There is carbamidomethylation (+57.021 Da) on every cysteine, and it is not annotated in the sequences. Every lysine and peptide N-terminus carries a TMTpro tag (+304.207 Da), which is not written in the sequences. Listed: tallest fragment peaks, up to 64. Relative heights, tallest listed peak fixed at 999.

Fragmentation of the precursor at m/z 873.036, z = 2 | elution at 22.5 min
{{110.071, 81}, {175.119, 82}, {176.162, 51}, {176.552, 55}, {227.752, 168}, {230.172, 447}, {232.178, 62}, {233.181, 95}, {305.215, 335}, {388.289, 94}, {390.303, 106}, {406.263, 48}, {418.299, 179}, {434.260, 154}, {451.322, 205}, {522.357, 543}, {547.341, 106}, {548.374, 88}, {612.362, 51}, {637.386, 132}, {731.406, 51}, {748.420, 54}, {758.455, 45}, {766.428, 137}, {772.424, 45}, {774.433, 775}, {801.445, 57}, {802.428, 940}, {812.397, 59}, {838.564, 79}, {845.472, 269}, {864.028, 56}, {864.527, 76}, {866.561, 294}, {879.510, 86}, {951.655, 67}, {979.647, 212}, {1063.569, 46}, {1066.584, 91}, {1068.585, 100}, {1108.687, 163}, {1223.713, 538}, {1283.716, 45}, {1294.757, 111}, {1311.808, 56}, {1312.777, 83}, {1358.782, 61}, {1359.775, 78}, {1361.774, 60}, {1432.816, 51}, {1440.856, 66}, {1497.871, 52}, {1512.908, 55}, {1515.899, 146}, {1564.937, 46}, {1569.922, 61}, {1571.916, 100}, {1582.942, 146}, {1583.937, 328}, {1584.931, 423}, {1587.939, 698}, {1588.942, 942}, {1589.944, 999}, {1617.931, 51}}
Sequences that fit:
1) EKIEDAK | confident, 99%
Formula: C59[13C]21H136N12[15N]6O23 | Monoisotopic mass: 1744.0552 Da | Intensity explained: 28% | Bond coverage: 6 of 6 | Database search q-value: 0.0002 | Source protein: Nuclear autoantigenic sperm protein (NASP, P49321) | Location: 651-657 | Organism: Homo sapiens | Neutral mass: 1744.057 Da
Peak identities:
305.215  intact tag
406.263  a1
434.260  b1
451.322  y1
522.357  y2
612.362  b5^2
637.386  y3
748.420  y4-18
766.428  y4
838.564  a2
864.028  precursor-18^2
864.527  precursor-17^2
866.561  b2
879.510  y5
951.655  a3
979.647  b3
1108.687  b4
1223.713  b5
1294.757  b6
1311.808  y6

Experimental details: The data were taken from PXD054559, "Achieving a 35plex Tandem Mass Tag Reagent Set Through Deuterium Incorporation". Derived from Homo sapiens. The sample: material: cells. Protein digestion was performed with trypsin. Fragmented using HCD.